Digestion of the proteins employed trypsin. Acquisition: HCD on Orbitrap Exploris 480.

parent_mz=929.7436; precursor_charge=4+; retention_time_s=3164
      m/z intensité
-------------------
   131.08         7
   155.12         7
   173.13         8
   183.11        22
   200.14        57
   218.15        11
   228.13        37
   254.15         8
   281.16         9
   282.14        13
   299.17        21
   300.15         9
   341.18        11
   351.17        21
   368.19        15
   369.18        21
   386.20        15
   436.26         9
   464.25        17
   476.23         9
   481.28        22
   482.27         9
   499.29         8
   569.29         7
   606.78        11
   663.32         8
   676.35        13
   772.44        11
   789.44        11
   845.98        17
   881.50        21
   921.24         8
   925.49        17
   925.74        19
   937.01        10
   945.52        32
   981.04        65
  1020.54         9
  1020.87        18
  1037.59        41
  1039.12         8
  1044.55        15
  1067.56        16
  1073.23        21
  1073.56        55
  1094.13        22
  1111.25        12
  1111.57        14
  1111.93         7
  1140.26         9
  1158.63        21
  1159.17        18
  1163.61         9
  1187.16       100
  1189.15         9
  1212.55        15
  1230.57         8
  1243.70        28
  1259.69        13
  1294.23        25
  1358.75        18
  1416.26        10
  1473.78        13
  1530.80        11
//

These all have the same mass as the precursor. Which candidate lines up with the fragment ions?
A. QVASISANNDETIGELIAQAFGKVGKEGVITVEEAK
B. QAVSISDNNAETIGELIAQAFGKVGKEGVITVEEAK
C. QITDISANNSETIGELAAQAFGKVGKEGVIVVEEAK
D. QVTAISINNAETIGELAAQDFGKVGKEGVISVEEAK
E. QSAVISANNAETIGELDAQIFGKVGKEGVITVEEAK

Option A. Matched b and y ions by option: 25 for A, 22 for B, 2 for C, 4 for D and 14 for E.

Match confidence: 99%
Annotation:
| m/z | ion |
|---|---|
| 218.15 | y2 |
| 476.23 | y4 |
| 676.35 | y6 |
| 789.44 | y7 |
| 945.52 | y9 |
| 1259.69 | y12 |
| 1358.75 | y13 |
| 772.44 | y15++ |
| 845.98 | y16++ |
| 881.50 | y17++ |
| 981.04 | y19++ |
| 1037.59 | y20++ |
| 1094.13 | y21++ |
| 1187.16 | y23++ |
| 1243.70 | y24++ |
| 1294.23 | y25++ |
| 1416.26 | y27++ |
| 1020.54 | y29+++ |
| 1073.23 | y31+++ |
| 1163.61 | y34+++ |
| 228.13 | b2 |
| 299.17 | b3 |
| 386.20 | b4 |
| 499.29 | b5 |
| 1230.57 | b12 |
| 937.01 | y18-NH3++ |
| 281.16 | b3-H2O |
| 282.14 | b3-NH3 |
| 368.19 | b4-H2O |
| 369.18 | b4-NH3 |
| 481.28 | b5-H2O |
| 569.29 | b6-NH3 |
| 1212.55 | b12-H2O |
| 200.14 | a2 |
| 925.49 | parent-NH3++++ |
| 300.15 | internal IGE |
| 925.74 | parent-NH3++++ M+1 |
| 1020.87 | y29+++ M+1 |
| 1073.56 | y31+++ M+1 |